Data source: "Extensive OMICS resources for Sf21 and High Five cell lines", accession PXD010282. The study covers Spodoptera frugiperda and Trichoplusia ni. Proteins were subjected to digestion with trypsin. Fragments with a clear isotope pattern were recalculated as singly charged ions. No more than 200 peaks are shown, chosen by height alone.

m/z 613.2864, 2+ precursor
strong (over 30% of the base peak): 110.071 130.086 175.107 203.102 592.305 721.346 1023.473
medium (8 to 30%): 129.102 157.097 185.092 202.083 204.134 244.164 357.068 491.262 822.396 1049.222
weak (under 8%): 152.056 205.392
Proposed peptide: TTSNTETQTSR
Confidence in the match: 0.99
Modified residues: none; Calculated monoisotopic mass: 1224.5582 Da; Mass error: +0.0 ppm; Cleavages seen: 5 of 10; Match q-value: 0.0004; Source protein: Proteasome inhibitor PI31 subunit (LOC118282034, A0A2H1WYP4); Organism: Spodoptera frugiperda
Fragment ions:
175.107: a(2)+
185.092: b(2)-H2O+
202.083: SN internal
203.102: b(2)+
491.262: y(4)+
592.305: y(5)+
721.346: y(6)+
822.396: y(7)+
1023.473: y(9)+